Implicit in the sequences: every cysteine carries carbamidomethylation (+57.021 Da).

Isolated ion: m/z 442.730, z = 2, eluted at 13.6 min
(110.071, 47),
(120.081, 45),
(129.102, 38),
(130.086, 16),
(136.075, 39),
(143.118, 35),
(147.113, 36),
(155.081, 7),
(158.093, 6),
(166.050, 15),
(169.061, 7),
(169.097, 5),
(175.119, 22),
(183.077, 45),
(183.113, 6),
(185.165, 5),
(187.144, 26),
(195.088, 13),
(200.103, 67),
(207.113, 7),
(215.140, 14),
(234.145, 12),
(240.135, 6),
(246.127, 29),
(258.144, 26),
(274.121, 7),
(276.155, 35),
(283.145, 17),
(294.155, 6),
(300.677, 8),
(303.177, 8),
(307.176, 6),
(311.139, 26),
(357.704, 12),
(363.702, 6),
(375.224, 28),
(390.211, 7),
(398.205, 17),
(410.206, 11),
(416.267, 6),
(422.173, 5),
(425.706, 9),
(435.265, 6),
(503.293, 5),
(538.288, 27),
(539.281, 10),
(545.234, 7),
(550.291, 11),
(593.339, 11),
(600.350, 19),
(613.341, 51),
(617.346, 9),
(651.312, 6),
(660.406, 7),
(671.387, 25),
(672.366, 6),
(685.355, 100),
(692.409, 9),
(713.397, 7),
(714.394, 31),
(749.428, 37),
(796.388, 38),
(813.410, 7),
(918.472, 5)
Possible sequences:
#1 AQFYVEK (confidence 99%)
Calculated mass: 883.4440 Da; Backbone bonds with an ion: 6 of 6; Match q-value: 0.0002; Order not shown by the fragments: none
Labelled peaks:
147.113	y1
276.155	y2
375.224	y3
538.288	y4
685.355	y5
813.410	y6
200.103	b2
129.102	y1-H2O
130.086	y1-NH3
258.144	y2-H2O
796.388	y6-NH3
398.205	y6-H2O 2+
183.077	b2-NH3
283.145	internal FY-CO
311.139	internal FY
410.206	internal FYV
120.081	immonium F
136.075	immonium Y

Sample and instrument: The sample was sourced from Scophthalmus maximus. The sample: material: liver lipid droplets; time: 48 hours post-injection; treatment: PBS injection (control). The peptides result from digestion with trypsin. MS instrument: Q Exactive HF | fragmentation: HCD.